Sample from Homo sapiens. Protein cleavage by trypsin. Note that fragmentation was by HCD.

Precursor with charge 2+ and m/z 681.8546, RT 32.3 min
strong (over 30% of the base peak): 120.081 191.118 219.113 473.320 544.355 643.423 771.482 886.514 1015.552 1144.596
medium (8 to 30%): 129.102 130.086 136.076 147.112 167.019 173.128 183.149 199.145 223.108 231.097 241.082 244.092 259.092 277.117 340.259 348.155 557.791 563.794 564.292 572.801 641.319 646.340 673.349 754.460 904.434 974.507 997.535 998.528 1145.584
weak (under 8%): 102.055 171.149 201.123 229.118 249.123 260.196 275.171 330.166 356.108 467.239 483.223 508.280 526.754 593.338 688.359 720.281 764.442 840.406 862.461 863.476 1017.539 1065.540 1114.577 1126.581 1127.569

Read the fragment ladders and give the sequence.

The 2+ precursor at m/z 681.8546 corresponds to a neutral mass of 1361.695 Da.

Beginning at water plus a proton (19.018), read the y ions from the C-terminus:
y1 147.112: +128.094 = K
y2 260.196: +113.084 = L/I
y4 473.320: +213.124 = a gap consistent with G + R, or N + V
y5 544.355: +71.035 = A
y6 643.423: +99.068 = V
y7 771.482: +128.059 = Q
y8 886.514: +115.032 = D
y9 1015.552: +129.038 = E
y10 1144.596: +129.044 = E
From the final y ion to the full peptide (MH+): 218.11 = a gap consistent with A + F

b ladder, read from the N-terminal end, beginning with a proton (1.007):
b2 219.113: +218.106 = a gap consistent with A + F
b3 348.155: +129.042 = E
b ion 720.281: +372.126 = an open gap

Together the steps give {218.106}EEDQVA{213.124}LK, with each open stretch written as its mass. L is written for L/I.

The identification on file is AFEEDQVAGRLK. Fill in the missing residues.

218.106 = AF (calculated 218.106)
213.124 = GR (calculated 213.123)
Whole peptide: calculated 1361.694 Da, measured 1361.695.

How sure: 99%
Matched peaks: 191.12 = a2 | 120.08 = imm. F | 544.36 = y5 | 219.11 = b2 | 886.51 = y8 | 1015.55 = y9 | 643.42 = y6 | 771.48 = y7 | 473.32 = y4 | 1144.60 = y10 | 348.16 = b3 | 147.11 = y1 | 129.10 = y1-H2O | 572.80 = y10^2+ | 646.34 = y11^2+ | 277.12 = int. FE | 564.29 = y10-NH3^2+ | 130.09 = y1-NH3 | 754.46 = y7-NH3 | 563.79 = y10-H2O^2+ | 259.09 = int. EE | 231.10 = int. EE-CO | 241.08 = int. EE-H2O | 998.53 = y9-NH3 | 244.09 = int. DQ | 997.54 = y9-H2O | 508.28 = y9^2+ | 102.06 = imm. E | 1126.58 = y10-H2O | 260.20 = y2 | 720.28 = b6 | 249.12 = int. FE-CO | 1127.57 = y10-NH3